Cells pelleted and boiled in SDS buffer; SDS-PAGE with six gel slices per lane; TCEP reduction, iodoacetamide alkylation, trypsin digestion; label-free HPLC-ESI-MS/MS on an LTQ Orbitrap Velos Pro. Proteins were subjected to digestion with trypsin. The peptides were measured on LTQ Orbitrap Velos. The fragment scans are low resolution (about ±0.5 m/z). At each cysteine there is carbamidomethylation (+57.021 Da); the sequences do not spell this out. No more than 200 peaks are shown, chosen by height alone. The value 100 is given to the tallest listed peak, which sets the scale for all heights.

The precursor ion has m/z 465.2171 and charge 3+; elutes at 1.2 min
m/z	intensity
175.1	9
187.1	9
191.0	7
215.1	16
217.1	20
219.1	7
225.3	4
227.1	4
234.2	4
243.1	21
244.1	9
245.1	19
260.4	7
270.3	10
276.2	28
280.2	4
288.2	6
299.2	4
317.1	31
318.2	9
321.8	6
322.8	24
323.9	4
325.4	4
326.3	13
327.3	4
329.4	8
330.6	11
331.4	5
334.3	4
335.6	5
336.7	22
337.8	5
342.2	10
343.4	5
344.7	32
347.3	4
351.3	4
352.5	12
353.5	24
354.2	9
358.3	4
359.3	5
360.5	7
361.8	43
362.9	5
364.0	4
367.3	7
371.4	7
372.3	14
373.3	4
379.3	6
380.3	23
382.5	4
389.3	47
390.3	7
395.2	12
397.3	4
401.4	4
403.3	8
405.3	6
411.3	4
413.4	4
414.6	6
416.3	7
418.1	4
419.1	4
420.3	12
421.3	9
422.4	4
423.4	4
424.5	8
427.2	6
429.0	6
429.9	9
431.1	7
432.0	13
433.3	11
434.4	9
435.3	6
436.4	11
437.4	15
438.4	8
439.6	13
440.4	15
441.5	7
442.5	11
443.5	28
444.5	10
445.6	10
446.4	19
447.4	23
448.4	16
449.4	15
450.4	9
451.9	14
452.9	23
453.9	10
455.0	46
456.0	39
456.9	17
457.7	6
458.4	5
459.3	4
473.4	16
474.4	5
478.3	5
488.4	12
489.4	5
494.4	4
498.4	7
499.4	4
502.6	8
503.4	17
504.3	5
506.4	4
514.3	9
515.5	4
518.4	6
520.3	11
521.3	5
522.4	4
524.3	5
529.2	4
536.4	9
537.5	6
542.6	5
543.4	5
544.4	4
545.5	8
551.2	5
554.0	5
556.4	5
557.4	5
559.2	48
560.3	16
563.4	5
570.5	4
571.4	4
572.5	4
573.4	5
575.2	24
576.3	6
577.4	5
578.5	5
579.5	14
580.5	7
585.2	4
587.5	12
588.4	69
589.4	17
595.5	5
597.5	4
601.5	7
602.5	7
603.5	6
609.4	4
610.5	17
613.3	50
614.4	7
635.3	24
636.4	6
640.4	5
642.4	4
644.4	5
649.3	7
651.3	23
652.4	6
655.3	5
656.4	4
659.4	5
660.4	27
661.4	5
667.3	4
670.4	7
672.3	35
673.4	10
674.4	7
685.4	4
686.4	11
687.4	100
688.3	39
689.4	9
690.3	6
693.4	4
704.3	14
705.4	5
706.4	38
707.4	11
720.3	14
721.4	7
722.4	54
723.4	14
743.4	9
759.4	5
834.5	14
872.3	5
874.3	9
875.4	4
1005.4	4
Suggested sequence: SMQDPIADM[Oxidation]LTR
Match confidence: more likely than not
Alternative assignments: SM[Oxidation]QDPIADMLTR [less likely]
Too few site-determining ions to place the modification firmly.
Neutral mass: 1392.629 Da
Fragment ions, taking the likeliest candidate:
175.1  y1+
219.1  b2+
276.2  y2+
336.7  b6++
361.8  y6++
372.3  b7++ or y3-NH3+
389.3  y3+
390.3  y3+ M+1
429.9  b8++
503.4  b9++
536.4  y4+
559.2  b5+
560.3  b5+ M+1
588.4  y10++
610.5  b11++
651.3  y5+
652.4  y5+ M+1
672.3  b6+
673.4  b6+ M+1
722.4  y6+
723.4  y6+ M+1
743.4  b7+